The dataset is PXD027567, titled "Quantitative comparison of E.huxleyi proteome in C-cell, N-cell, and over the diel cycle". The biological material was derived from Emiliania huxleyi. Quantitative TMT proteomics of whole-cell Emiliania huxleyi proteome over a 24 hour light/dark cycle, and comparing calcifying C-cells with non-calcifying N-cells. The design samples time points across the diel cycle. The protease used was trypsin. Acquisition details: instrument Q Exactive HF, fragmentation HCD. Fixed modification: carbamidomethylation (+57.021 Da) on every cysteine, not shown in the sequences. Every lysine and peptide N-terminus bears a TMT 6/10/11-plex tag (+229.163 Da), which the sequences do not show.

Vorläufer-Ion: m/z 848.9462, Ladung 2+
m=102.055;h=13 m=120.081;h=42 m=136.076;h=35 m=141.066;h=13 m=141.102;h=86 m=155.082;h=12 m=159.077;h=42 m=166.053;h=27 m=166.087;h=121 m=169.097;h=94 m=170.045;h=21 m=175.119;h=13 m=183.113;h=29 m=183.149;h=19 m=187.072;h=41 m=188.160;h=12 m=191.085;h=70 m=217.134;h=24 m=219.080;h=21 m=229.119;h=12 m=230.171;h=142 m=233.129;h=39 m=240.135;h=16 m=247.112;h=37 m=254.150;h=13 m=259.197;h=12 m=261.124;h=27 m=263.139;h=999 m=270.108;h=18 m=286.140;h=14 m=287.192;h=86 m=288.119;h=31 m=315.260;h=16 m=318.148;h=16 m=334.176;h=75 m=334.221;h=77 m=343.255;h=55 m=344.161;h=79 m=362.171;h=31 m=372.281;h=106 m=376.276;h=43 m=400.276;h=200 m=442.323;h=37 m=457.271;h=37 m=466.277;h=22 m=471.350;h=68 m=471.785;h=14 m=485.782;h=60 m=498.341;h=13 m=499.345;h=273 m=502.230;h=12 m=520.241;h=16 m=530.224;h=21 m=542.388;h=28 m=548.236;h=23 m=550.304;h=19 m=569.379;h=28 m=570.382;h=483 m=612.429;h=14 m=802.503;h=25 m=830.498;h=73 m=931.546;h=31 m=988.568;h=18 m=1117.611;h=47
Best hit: GLVAPYTGEVM[+15.9949]APF
Estimated probability: 0.99
Not ruled out: none close
Elemental formula: C76[13C]4H122N15[15N]O22S; Calculated monoisotopic mass: 1695.8745 Da; Precursor mass error: +2.0 ppm; Matched intensity: 84%; Source protein: Light harvesting protein (Lhcf18, R1CV07); Neutral mass: 1695.878 Da; Residues the ladder does not order: P5-Y6, V10-M11
Explained peaks:
m=102.055;h=13[immonium E] m=120.081;h=42[immonium F] m=136.076;h=35[immonium Y] m=141.066;h=13[internal-TG-H2O] m=141.102;h=86[internal-AP-CO] m=155.082;h=12[unassigned] m=159.077;h=42[internal-TG] m=166.053;h=27[unassigned] m=166.087;h=121[y1] m=169.097;h=94[internal-AP] m=170.045;h=21[unassigned] m=175.119;h=13[unassigned] m=183.113;h=29[unassigned] m=183.149;h=19[unassigned] m=187.072;h=41[internal-GE] m=188.160;h=12[unassigned] m=191.085;h=70[internal-M[+15.9949]A-CO] m=217.134;h=24[unassigned] m=219.080;h=21[internal-M[+15.9949]A] m=229.119;h=12[internal-EV] m=230.171;h=142[intact tag] m=233.129;h=39[internal-PY-CO] m=240.135;h=16[unassigned] m=247.112;h=37[internal-VM[+15.9949]] m=254.150;h=13[unassigned] m=259.197;h=12[a1] m=261.124;h=27[internal-PY] m=263.139;h=999[y2] m=270.108;h=18[internal-TGE-H2O] m=286.140;h=14[internal-GEV] m=287.192;h=86[b1] m=288.119;h=31[internal-TGE] m=315.260;h=16[unassigned] m=318.148;h=16[internal-VM[+15.9949]A] m=334.176;h=75[y3] m=334.221;h=77[unassigned] m=343.255;h=55[unassigned] m=344.161;h=79[internal-PYT-H2O] m=362.171;h=31[internal-PYT] m=372.281;h=106[a2] m=376.276;h=43[unassigned] m=400.276;h=200[b2] m=442.323;h=37[unassigned] m=457.271;h=37[unassigned] m=466.277;h=22[unassigned] m=471.350;h=68[a3] m=471.785;h=14[unassigned] m=485.782;h=60[unassigned] m=498.341;h=13[unassigned] m=499.345;h=273[b3] m=502.230;h=12[unassigned] m=520.241;h=16[unassigned] m=530.224;h=21[unassigned] m=542.388;h=28[a4] m=548.236;h=23[internal-PYTGE] m=550.304;h=19[unassigned] m=569.379;h=28[unassigned] m=570.382;h=483[b4] m=612.429;h=14[unassigned] m=802.503;h=25[a6] m=830.498;h=73[b6] m=931.546;h=31[b7] m=988.568;h=18[b8] m=1117.611;h=47[b9]